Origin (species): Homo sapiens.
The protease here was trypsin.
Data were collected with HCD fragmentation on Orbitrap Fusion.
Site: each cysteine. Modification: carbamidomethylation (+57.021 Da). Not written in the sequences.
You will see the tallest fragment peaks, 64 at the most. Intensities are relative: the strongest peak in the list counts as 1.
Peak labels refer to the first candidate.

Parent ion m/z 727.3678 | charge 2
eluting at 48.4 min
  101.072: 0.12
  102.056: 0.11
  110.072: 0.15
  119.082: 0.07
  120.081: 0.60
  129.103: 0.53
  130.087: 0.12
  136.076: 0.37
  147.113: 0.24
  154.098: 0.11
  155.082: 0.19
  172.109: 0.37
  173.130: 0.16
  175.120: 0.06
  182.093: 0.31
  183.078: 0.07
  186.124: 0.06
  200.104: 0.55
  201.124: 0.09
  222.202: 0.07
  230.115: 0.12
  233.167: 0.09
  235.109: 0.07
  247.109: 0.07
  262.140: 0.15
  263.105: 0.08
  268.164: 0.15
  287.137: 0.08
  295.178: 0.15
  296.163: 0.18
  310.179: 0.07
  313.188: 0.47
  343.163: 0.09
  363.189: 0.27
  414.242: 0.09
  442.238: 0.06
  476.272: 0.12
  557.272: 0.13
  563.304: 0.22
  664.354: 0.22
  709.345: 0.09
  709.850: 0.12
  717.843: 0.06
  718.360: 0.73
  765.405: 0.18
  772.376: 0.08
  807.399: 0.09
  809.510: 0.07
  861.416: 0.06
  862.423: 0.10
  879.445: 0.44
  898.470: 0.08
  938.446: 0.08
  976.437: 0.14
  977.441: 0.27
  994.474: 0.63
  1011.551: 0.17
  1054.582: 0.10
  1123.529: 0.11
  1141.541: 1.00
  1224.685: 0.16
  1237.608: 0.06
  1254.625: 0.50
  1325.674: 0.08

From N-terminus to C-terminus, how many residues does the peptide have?
It has 13 residues.

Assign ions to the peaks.
y1 +K 147.113
y2 +D 262.140
y3 +T 363.189
y4 +L 476.272
y5 +S 563.304
y6 +T 664.354
y7 +T 765.405
y8 +N 879.445
y9 +D 994.474
y10 +F 1141.541
y11 +I 1254.625
y12 +A 1325.674
b2 +QA 200.104
b3 +I 313.188
y1-H2O 129.103
y1-NH3 130.087
y8-NH3 862.423
y9-NH3 977.441
y10-H2O 1123.529
y11-NH3 1237.608
b2-H2O 182.093
b2-NH3 183.078
b3-H2O 295.178
b3-NH3 296.163
b5-H2O 557.272
a1 101.072
a2 172.109
prec-H2O^2 718.360
int(SL-CO) 173.130
int(SL) 201.124
int(FD-CO) 235.109
int(FD) 263.105
imm F 120.081

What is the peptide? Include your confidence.
QAIFDNTTSLTDK 99%

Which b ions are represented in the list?
b2 and b3.